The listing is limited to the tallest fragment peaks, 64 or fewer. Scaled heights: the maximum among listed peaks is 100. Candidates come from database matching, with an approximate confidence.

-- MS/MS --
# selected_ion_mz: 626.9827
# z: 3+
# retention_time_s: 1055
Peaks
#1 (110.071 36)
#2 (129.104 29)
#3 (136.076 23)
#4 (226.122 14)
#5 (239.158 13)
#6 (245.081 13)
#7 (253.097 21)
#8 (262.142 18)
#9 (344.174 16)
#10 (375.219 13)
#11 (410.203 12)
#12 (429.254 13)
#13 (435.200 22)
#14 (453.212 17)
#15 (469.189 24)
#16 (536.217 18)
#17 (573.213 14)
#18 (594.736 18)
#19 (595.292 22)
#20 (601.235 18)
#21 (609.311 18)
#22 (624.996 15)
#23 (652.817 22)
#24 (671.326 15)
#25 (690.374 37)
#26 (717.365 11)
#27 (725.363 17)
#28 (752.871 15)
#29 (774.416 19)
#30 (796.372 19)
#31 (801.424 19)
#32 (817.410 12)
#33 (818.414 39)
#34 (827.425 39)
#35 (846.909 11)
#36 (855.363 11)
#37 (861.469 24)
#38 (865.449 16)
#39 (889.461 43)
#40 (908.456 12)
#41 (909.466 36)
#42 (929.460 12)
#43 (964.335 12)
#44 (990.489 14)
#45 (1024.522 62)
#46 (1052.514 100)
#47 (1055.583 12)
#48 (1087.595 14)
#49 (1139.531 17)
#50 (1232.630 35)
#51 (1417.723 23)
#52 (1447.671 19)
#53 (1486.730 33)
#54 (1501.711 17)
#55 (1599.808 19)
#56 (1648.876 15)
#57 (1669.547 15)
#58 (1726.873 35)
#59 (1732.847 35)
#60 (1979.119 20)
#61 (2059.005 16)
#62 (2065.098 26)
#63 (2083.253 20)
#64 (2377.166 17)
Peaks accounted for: 262.142 y2, 375.219 y3, 690.374 y6, 827.425 y7, 990.489 y8, 717.365 b6, 818.414 b7, 889.461 b8, 1052.514 b9, 595.292 b10++, 652.817 b11++, 752.871 b13++, 1732.847 b15, 129.104 y1-H2O, 1486.730 b13-H2O, 1599.808 b14-H2O, 1024.522 a9, 453.212 internal-HDIS, 110.071 Imm-H, 136.076 Imm-Y
Hits: {"DFQRGLTAYHDISLDK": "99%"}
Elemental formula: C83H127N23O27
Calculated mass: 1877.9272 Da
Precursor error: -0.5 ppm
Bond coverage: 9 of 15
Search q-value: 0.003
Protein match: Integral membrane protein 2C (ITM2C, Q9NQX7)
Location: 147-162
Protein's organism: Homo sapiens
Neutral mass: 1877.926 Da
Order not shown by the fragments: D1-L6, I12-S13

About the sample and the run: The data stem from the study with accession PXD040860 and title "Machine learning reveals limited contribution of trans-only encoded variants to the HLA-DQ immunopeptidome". The biological source of the sample is Homo sapiens. Sample details: run type: fraction series; material: HLA-homozygous B lymphoblastoid cells; medium: RPMI with 15% fetal bovine serum and sodium pyruvate; extract: HLA-DQ-bound peptides (SPVL3 antibody affinity eluate); fraction: RP-HPLC fraction 20. Digestion: none; peptides measured without protease treatment. The measurements were made on TripleTOF 5600.